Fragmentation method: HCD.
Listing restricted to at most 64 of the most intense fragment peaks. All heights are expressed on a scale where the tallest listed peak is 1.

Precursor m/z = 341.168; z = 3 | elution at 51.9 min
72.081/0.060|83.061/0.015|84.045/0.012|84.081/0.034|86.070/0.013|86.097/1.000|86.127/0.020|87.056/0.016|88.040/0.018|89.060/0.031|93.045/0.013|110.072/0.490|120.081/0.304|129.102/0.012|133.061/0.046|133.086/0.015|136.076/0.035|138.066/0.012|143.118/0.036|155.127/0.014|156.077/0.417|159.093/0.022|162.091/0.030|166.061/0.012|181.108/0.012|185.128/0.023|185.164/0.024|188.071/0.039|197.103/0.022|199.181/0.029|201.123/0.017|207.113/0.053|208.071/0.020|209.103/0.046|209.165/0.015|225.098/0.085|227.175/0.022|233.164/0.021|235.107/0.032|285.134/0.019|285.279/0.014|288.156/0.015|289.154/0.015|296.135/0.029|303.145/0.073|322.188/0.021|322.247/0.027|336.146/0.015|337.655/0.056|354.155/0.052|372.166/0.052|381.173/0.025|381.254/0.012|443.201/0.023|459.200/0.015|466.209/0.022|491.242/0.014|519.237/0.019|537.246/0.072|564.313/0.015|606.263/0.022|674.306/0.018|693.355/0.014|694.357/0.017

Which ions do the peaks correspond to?
y1 +H = 156.077, y2 +F = 303.145, y3 +Y = 466.209, y4 +A = 537.246, y5 +H = 674.306, y5²⁺ = 337.655, y6²⁺ +S = 381.173, y1-H2O = 138.066, y2-H2O = 285.134, y4-H2O = 519.237, y6-H2O²⁺ = 372.166, a2 = 233.164, int. HA-CO = 181.108, int. SH-CO = 197.103, int. FS-CO = 207.113, int. HA = 209.103, int. SH = 225.098, int. FS = 235.107, int. SHA = 296.135, int. FSHA = 443.201, int. SHAY = 459.200, immonium L/I = 86.097, immonium H = 110.072, immonium F = 120.081, immonium Y = 136.076

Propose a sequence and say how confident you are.
* IFSHAYFH | 0.99

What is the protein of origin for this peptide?
MOB-like protein phocein (MOB4, Q9Y3A3), residues 166 to 173.

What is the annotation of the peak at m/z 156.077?
At m/z 156.077: y1, corresponding to the last residue (H), charge 1+.

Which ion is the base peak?
Peak at m/z 86.097, assigned immonium L/I: the immonium ion of leucine or isoleucine.

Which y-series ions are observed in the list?
y1, y2, y3, y4, y5 and y6.